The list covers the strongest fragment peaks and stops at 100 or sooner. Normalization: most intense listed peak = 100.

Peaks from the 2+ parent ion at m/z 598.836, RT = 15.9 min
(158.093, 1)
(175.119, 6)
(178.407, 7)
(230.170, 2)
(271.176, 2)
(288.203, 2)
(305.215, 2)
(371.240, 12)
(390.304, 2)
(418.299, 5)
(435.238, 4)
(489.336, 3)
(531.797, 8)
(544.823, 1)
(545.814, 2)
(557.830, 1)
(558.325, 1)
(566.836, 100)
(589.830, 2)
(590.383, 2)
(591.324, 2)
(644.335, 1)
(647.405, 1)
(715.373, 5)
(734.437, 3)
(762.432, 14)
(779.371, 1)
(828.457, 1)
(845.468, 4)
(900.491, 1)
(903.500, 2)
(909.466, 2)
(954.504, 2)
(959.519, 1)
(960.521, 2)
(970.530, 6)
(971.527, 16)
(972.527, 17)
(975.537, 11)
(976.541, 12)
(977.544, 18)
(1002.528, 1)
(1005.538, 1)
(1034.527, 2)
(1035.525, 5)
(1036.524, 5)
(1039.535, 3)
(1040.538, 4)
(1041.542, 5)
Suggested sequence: [+304.2071]-LATGDM[+15.9949]LR
Estimated confidence: firm, 99%
Modifications: a TMTpro tag on the N-terminus and oxidation on M6 | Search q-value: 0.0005 | From protein: Adenylate kinase 2, mitochondrial (AK2, P54819) | Taxon: Homo sapiens | Observed mass: 1195.657 Da | Specificity: one end was not made by the enzyme
Peaks accounted for: y1-NH3 at 158.093, y1 at 175.119, y2-NH3 at 271.176, y2 at 288.203, whole tag at 305.215, y3-CH4SO at 371.240, a1 at 390.304, b1 at 418.299, y3 at 435.238, b2 at 489.336, precursor-CH4SO(2+) at 566.836, precursor-H2O(2+) at 589.830, b3 at 590.383, y6-CH4SO at 644.335, b4 at 647.405, y7-CH4SO at 715.373, a5 at 734.437, b5 at 762.432, y7 at 779.371, b6-CH4SO at 845.468, b6 at 909.466

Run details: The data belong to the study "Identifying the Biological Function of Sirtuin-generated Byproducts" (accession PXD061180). Sample source (organism): Homo sapiens. Sample details: strain: HCT116; material: cell lysate; extract: soluble fraction after 48-58 °C heat gradient; multiplexed treatments: water control, O-acetyl-ADP-ribose, ADP-ribose, nicotinamide, NAD, AMP (1 mM each). Proteins were subjected to digestion with trypsin. The instrument was Orbitrap Fusion Lumos, and the fragmentation method was HCD.